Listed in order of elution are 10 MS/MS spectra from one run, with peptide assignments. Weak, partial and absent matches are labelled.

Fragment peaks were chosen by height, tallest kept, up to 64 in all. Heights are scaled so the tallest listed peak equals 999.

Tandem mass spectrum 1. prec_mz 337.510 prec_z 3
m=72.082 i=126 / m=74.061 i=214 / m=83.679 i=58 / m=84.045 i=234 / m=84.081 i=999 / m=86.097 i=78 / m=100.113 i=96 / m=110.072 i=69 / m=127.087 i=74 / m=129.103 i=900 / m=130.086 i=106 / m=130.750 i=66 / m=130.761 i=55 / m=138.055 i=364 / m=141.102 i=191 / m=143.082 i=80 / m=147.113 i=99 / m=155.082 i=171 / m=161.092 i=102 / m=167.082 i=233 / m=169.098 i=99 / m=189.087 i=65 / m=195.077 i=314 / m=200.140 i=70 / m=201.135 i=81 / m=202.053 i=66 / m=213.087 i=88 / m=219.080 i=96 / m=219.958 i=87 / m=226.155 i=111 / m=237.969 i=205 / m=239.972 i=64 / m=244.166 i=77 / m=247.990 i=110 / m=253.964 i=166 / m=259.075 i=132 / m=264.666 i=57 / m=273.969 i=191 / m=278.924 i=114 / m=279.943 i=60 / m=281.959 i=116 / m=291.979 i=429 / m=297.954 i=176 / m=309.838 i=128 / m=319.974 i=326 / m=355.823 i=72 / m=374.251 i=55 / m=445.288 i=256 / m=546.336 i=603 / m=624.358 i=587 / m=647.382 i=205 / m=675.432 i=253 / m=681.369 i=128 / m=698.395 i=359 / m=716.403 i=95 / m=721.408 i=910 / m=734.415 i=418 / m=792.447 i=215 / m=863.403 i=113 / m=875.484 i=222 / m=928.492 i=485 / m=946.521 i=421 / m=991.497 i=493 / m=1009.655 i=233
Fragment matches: 84.081 imm(K-NH3) | 721.408 y6+ | 129.103 y1-H2O+ | 624.358 y5+ | 875.484 y8-CH4SO+ | 792.447 y7+ | 74.061 y1++ | 155.082 b2-CH4SO+ | 130.086 y1-NH3+ | 147.113 y1+ | 219.080 b2+ | 110.072 imm(H)
ID: AM[Oxidation]APPSHRK
P(correct): 90%
Mods: oxidation on M2 | Bond coverage: 4 of 8 | Residues whose order the peaks leave open: A1-M2, P5-R8

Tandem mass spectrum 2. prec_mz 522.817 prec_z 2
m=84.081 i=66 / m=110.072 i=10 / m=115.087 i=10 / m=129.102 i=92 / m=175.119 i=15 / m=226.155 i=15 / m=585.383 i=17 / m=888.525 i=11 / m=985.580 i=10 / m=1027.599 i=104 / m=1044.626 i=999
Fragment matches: 1044.626 prec+ | 84.081 imm(K-NH3) | 175.119 y1+ | 888.525 y8+
ID: RVAKTNSLR
P(correct): 90%
Mods: none | Bond coverage: 2 of 8 | Residues whose order the peaks leave open: V2-L8

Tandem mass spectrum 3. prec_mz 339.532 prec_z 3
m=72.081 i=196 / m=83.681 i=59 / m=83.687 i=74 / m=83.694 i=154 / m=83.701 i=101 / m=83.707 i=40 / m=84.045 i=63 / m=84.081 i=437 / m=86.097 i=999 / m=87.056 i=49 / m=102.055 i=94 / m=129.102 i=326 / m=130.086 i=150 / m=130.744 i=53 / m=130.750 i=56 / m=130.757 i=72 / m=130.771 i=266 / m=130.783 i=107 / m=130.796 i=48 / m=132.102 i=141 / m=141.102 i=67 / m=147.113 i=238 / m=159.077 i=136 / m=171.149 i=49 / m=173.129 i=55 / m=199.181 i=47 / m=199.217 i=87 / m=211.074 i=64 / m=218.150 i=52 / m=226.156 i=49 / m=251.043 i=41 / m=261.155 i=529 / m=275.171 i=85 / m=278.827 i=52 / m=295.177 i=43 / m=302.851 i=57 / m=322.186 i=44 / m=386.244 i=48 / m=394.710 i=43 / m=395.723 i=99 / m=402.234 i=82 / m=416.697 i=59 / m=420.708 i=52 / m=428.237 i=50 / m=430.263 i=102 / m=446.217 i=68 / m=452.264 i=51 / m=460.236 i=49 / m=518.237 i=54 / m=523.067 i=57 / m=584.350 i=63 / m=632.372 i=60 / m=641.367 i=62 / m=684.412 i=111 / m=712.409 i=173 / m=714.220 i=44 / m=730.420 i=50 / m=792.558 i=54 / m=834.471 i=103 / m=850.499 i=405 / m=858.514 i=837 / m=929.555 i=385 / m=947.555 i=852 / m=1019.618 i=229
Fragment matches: 86.097 imm(L/I) | 858.514 y8+ | 84.081 imm(K-NH3) | 929.555 y9+ | 129.102 y1-H2O+ | 147.113 y1+ | 130.086 y1-NH3+ | 159.077 b2+ | 275.171 y3+ | 218.150 y2+ | 87.056 imm(N) | 386.244 y7++
ID: SASNRIIGAK
P(correct): 99%
Mods: none | Bond coverage: 6 of 9 | Residues whose order the peaks leave open: N4-I7

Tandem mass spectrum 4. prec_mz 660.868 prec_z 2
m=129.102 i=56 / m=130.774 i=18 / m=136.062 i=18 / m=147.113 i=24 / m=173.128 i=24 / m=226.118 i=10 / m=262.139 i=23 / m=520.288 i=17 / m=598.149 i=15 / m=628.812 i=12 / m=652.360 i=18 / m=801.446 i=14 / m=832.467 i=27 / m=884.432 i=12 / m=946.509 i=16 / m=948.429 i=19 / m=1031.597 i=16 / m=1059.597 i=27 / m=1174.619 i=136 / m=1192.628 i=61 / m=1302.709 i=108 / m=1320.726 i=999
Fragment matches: 1320.726 prec+ | 1174.619 b10+ | 129.102 y1-H2O+ | 832.467 b7+ | 1059.597 b9+ | 147.113 y1+ | 173.128 a2+ | 262.139 y2+ | 652.360 prec-NH3++ | 520.288 b4+ | 946.509 b8+ | 1031.597 a9+ | 801.446 y7+
ID: SIYRPSKNLDK
P(correct): 99%
Mods: none | Bond coverage: 5 of 10 | Residues whose order the peaks leave open: S1-R4, P5-K7

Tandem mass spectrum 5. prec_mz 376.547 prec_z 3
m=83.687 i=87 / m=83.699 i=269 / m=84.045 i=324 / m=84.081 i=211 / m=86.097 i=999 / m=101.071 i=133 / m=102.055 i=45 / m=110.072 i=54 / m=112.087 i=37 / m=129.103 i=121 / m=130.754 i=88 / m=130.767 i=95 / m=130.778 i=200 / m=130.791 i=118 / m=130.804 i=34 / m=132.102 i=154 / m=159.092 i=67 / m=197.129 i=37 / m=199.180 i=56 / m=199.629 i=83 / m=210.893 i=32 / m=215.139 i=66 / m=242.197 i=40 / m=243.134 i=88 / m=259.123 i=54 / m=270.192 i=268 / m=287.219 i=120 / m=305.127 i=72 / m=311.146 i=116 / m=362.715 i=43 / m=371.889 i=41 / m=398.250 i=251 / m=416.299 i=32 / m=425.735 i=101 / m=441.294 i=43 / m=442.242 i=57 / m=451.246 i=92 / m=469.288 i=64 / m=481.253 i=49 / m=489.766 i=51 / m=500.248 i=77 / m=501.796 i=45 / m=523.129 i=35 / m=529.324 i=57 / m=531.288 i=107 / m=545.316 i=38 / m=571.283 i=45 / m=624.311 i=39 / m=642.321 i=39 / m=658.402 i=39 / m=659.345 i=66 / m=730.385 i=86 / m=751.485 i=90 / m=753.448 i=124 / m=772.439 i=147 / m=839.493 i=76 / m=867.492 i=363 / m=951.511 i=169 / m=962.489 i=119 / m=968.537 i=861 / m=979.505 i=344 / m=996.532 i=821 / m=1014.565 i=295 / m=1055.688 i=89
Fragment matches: 86.097 imm(L/I) | 968.537 a8+ | 996.532 b8+ | 867.492 b7+ | 979.505 b8-NH3+ | 84.045 imm(E-H2O) | 270.192 b2+ | 398.250 b3+ | 132.102 y1+ | 101.071 imm(Q) | 753.448 b6+ | 531.288 y4+ | 425.735 b7-NH3++ | 243.134 y2-H2O+ | 730.385 y6+ | 199.629 b3++ | 839.493 a7+ | 659.345 y5+ | 469.288 b4+ | 489.766 b8-H2O++ | 102.055 imm(E) | 441.294 a4+ | 242.197 a2+ | 642.321 y5-NH3+ | 112.087 imm(R-NH3)
ID: RLQAQRNEL
P(correct): 99%
Mods: none | Bond coverage: 7 of 8 | Residues whose order the peaks leave open: R1-L2

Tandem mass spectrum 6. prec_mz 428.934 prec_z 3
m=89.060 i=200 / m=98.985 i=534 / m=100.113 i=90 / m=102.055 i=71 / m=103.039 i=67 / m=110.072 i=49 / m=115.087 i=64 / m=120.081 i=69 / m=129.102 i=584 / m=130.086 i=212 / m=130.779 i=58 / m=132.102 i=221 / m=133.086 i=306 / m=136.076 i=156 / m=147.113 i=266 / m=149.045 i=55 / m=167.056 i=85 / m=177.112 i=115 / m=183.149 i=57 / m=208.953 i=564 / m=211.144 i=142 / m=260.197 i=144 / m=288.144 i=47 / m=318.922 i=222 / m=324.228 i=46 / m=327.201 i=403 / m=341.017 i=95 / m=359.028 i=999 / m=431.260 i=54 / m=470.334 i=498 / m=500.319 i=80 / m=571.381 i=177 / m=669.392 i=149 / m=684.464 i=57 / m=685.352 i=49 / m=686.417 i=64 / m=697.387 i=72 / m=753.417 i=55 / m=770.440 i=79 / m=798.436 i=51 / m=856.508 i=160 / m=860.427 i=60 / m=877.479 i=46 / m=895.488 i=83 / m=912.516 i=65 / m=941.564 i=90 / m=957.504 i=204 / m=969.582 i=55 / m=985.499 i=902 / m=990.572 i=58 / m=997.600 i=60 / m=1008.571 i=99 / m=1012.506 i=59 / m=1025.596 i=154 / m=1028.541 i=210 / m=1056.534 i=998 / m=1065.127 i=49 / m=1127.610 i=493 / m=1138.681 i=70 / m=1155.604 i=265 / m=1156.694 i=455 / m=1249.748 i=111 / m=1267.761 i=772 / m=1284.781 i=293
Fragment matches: 129.102 y1-H2O+ | 470.334 y4+ | 1156.694 y10+ | 327.201 b3-NH3+ | 1284.781 prec+ | 147.113 y1+ | 130.086 y1-NH3+ | 571.381 y5+ | 1025.596 b9+ | 260.197 y2+ | 1008.571 b9-NH3+ | 941.564 y8+ | 895.488 b8-NH3+ | 697.387 b6-NH3+ | 102.055 imm(E) | 1138.681 b10+ | 912.516 b8+ | 997.600 a9+ | 684.464 y6+ | 798.436 b7-NH3+ | 324.228 int(PLI)
ID: KSKEQLTPLIK
P(correct): 99%
Mods: none | Bond coverage: 8 of 10 | Residues whose order the peaks leave open: S2-K3, E4-Q5

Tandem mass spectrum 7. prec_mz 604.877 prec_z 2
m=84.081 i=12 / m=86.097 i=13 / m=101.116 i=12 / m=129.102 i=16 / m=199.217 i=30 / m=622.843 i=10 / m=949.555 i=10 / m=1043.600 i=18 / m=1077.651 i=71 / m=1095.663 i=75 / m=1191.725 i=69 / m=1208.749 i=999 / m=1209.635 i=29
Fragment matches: 1208.749 prec+ | 1095.663 y9+ | 1077.651 b9+ | 86.097 imm(L/I) | 84.081 imm(K-NH3) | 949.555 b8+
ID: LPSPLRREKL
P(correct): 90%
Mods: none | Bond coverage: 3 of 9 | Residues whose order the peaks leave open: P2-E8

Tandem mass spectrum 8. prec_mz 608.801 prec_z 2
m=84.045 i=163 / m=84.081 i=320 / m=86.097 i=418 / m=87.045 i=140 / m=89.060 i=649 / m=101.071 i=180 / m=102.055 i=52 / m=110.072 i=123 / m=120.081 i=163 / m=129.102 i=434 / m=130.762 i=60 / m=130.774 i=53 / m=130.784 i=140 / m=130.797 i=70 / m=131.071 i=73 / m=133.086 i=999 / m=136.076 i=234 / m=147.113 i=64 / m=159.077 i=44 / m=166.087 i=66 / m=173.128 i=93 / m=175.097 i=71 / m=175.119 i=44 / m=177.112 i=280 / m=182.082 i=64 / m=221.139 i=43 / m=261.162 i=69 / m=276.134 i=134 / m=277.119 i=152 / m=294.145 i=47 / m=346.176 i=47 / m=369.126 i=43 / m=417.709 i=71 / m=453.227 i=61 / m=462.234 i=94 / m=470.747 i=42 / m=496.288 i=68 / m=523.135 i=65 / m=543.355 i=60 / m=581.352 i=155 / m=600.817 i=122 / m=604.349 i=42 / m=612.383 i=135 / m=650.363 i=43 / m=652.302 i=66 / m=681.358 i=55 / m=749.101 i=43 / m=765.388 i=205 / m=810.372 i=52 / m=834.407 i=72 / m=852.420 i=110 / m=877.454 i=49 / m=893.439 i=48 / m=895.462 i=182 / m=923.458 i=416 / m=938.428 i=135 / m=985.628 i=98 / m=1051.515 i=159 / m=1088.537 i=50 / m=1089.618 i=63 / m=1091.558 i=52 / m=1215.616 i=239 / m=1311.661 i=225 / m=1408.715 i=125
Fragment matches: 86.097 imm(L/I) | 923.458 b9+ | 765.388 b7+ | 895.462 a9+ | 101.071 imm(Q) | 84.045 imm(E-H2O) | 120.081 imm(F) | 1051.515 b10+ | 277.119 y2-NH3+ | 276.134 y2-H2O+ | 852.420 b8+ | 462.234 b9++ | 834.407 b8-H2O+ | 417.709 b8-H2O++ | 496.288 b4+ | 166.087 y1+ | 652.302 int(PREPGD) | 453.227 b9-H2O++ | 102.055 imm(E) | 294.145 y2+ | 650.363 b6+
ID: LPREPGDSAQF
P(correct): 99%
Mods: none | Bond coverage: 6 of 10 | Residues whose order the peaks leave open: L1-E4, P5-G6

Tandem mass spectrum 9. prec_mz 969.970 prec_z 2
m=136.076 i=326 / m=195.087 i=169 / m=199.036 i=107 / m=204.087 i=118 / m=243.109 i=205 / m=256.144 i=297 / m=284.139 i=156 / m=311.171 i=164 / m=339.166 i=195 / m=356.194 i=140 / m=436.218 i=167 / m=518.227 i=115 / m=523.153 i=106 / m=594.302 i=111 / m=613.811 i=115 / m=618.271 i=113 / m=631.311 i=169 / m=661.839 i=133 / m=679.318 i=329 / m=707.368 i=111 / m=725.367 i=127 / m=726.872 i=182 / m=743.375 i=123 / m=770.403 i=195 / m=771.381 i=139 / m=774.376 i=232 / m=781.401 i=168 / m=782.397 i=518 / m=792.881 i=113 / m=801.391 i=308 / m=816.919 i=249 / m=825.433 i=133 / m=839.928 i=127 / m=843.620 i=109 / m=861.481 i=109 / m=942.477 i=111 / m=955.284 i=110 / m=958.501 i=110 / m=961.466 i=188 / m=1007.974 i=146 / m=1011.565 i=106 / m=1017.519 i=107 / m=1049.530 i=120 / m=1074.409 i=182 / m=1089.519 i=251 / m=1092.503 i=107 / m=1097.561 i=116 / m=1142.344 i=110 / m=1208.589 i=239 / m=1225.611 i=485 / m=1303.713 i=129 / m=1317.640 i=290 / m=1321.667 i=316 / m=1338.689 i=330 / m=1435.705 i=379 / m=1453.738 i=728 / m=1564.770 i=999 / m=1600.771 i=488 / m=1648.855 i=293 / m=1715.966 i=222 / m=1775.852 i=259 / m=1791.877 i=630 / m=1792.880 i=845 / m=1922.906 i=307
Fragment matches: 1792.880 b15+ isotope | 1791.877 b15+ | 1600.771 y13+ | 1435.705 b12+ | 679.318 b6+ | 136.076 imm(Y) | 1321.667 b11+ | 1317.640 y11+ | 1089.519 b9-H2O+ | 1208.589 b10+ | 339.166 b3+ | 436.218 b4+ | 311.171 a3+ | 356.194 int(LNQ) | 1097.561 y9+ | 618.271 y5+
ID: [Gln->pyro-Glu]-QNLPWGYKHTLNQIDE
P(correct): 99%
Mods: cyclisation to pyroglutamate on the N-terminus | Bond coverage: 9 of 15 | Residues whose order the peaks leave open: Q1-L3, K8-T10, Q13-D15

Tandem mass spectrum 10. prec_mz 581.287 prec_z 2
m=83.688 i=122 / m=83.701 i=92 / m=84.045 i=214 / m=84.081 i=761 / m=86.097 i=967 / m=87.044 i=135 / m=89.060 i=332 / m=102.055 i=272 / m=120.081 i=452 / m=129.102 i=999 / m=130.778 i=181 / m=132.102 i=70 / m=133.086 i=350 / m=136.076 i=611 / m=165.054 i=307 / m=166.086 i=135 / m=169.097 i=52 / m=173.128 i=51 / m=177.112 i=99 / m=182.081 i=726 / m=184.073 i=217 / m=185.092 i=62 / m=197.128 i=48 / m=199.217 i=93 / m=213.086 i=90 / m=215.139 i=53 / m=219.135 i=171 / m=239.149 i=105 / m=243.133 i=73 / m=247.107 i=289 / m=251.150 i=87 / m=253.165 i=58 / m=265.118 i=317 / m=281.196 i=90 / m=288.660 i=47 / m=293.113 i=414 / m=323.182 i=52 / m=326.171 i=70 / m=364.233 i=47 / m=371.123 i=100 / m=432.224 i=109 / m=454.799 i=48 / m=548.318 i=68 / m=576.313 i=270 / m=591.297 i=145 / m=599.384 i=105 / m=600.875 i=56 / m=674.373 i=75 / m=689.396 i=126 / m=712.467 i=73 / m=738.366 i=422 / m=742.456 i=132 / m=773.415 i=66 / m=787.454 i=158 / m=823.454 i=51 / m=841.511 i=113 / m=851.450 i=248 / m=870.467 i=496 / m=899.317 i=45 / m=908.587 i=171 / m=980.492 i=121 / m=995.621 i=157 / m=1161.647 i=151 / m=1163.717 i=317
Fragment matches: 86.097 imm(L/I) | 84.081 imm(K-NH3) | 182.081 y1+ | 136.076 imm(Y) | 120.081 imm(F) | 738.366 b6+ | 293.113 y2-H2O+ | 102.055 imm(E) | 851.450 b7+ | 84.045 imm(E-H2O) | 787.454 b7-CH4SO+ | 591.297 b5+ | 980.492 b8+ | 823.454 a7+
ID: KLM[Oxidation]AMFLEY
P(correct): 65%
Alternative assignments: KLMAM[Oxidation]FLEY 35%
These differ only in where the modification sits.

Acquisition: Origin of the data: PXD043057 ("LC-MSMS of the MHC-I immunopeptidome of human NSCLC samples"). In terms of species, the sample is from Homo sapiens. The sample: material: lung tumor tissue; clinical group: non-small cell lung carcinoma; extract: MHC class I immunoprecipitation (W6/32), eluted peptides. Peptides analyzed as is, no protease digest. Source instrument: orbitrap.